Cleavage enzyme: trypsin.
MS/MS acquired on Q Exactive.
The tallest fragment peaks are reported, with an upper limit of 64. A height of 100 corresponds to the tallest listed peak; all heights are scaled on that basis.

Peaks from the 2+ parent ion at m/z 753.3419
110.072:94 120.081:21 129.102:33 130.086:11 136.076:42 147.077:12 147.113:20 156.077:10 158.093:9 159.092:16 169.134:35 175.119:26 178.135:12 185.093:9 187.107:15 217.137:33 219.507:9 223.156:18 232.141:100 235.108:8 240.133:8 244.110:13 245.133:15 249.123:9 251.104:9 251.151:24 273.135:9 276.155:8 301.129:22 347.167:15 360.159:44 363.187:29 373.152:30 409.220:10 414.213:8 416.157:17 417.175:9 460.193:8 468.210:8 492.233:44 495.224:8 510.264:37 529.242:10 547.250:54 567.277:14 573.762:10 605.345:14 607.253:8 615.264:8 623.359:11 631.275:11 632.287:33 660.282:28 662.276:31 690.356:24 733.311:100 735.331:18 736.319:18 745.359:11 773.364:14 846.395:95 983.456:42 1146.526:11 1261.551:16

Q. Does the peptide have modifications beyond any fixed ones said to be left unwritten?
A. Modifications to report: none.

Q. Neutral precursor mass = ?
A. Result 1504.669 Da; calc: (m/z − 1.00728) × 2.

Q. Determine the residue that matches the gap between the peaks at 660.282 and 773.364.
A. Gap: 113.082 | Match: leucine or isoleucine (L/I) | Residue mass: 113.084

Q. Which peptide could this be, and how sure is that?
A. LMDYHLADAEDGR (prob. 0.99)

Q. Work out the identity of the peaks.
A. 110.072 (immonium H) | 136.076 (immonium Y) | 158.093 (y1-NH3) | 175.119 (y1) | 217.137 (a2) | 223.156 (internal-HL-CO) | 232.141 (y2) | 245.133 (b2) | 251.151 (internal-HL) | 273.135 (internal-YH-CO) | 301.129 (internal-YH) | 347.167 (y3) | 360.159 (b3) | 414.213 (internal-YHL) | 416.157 (internal-DYH) | 492.233 (y9++) | 529.242 (y5-H2O) | 547.250 (y5) | 573.762 (y10++) | 631.275 (y11++) | 632.287 (a5) | 660.282 (b5) | 662.276 (y6) | 733.311 (y7) | 773.364 (b6) | 846.395 (y8) | 983.456 (y9) | 1146.526 (y10) | 1261.551 (y11)

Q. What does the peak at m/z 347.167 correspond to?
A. Peak at m/z 347.167, assigned y3: the last 3 residues (DGR), charge 1+.

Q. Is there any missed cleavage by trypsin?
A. None present.

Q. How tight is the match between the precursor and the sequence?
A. A theoretical m/z of 753.3381 puts the error at +5.0 ppm.